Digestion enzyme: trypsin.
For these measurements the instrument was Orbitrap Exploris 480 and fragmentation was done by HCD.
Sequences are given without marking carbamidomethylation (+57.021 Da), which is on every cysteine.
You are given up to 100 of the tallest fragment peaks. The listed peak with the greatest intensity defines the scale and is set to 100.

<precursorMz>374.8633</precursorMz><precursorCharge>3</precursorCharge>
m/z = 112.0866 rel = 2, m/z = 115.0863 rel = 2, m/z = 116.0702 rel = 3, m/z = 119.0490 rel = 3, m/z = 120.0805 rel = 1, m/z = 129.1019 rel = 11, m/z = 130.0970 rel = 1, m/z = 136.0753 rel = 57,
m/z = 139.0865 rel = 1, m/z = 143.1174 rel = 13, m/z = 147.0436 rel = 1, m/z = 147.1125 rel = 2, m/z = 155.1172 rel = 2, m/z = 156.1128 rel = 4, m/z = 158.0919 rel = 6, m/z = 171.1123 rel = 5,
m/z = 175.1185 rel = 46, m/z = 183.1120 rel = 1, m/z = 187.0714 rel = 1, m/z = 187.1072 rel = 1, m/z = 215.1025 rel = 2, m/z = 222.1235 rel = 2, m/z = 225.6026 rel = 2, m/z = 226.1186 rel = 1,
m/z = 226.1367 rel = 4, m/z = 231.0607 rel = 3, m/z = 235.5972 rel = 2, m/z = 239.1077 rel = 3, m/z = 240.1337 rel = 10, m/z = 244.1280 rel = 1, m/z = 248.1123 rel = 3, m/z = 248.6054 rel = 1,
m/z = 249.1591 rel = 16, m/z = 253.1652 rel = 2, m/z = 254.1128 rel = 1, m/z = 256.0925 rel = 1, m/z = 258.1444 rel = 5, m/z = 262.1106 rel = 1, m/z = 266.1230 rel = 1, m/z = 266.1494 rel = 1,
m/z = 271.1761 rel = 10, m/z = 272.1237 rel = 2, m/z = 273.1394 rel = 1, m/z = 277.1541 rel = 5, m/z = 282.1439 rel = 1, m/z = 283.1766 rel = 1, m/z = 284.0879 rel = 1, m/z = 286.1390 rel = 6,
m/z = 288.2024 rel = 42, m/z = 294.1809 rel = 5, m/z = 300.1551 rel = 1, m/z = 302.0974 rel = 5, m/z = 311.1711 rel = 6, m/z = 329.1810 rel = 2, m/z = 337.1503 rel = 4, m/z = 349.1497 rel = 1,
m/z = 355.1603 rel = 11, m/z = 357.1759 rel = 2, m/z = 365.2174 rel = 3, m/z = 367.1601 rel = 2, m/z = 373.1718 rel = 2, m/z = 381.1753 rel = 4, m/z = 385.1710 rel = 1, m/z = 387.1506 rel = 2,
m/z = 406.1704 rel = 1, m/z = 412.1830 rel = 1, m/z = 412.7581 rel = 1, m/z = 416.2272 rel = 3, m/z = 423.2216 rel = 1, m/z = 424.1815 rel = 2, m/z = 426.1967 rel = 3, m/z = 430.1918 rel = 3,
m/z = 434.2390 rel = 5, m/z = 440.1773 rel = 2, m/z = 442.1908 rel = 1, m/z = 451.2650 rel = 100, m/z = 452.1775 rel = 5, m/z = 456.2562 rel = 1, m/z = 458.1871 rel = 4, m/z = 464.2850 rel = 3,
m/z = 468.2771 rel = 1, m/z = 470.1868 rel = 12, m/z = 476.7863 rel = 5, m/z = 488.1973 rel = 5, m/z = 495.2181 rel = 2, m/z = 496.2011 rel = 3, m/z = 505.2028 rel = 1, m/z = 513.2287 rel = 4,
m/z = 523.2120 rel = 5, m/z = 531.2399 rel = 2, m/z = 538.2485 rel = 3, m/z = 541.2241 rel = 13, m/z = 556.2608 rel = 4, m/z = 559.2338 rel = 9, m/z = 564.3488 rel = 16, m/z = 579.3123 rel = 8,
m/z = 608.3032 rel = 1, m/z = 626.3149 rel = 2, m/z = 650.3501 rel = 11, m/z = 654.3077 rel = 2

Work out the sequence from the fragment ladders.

Converting the precursor at m/z 374.8633 (3+) to neutral mass gives 1121.568 Da.

y ladder (C-terminus first), start = water + proton (19.018):
y1 175.1185: +156.1007 = R
y2 288.2024: +113.0839 = L/I
y3 451.2650: +163.0626 = Y
y4 564.3488: +113.0838 = L/I
Delta (MH+ - last y): 558.23 = a gap that this step does not resolve

b ladder (N-terminus first), start = proton (1.007):
b2 258.1444: +257.1371 = tentatively E + K, or R + T, order unknown
b3 373.1718: +115.0274 = D
b4 488.1973: +115.0255 = D
b5 559.2338: +71.0365 = A

Putting the steps together: [257.1371]DDALYLR. This is not a full sequence. L is written for L/I.

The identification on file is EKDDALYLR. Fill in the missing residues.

257.1371 = EK (calculated 257.138)
Its calculated mass is 1121.572 Da, and the precursor gives 1121.568.

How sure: 99%
Ion assignments: 175.12 -> y1; 288.20 -> y2; 451.27 -> y3; 226.14 -> y3(2+); 564.35 -> y4; 258.14 -> b2; 373.17 -> b3; 488.20 -> b4; 559.23 -> b5; 158.09 -> y1-17; 271.18 -> y2-17; 434.24 -> y3-17; 240.13 -> b2-18; 355.16 -> b3-18; 470.19 -> b4-18; 235.60 -> b4-18(2+); 541.22 -> b5-18; 654.31 -> b6-18; 531.24 -> a5; 187.07 -> int. DA; 231.06 -> int. DD; 244.13 -> int. KD; 249.16 -> int. LY-28; 277.15 -> int. LY; 300.16 -> int. DAL; 302.10 -> int. DDA; 430.19 -> int. KDDA; 112.09 -> immonium R-17; 136.08 -> immonium Y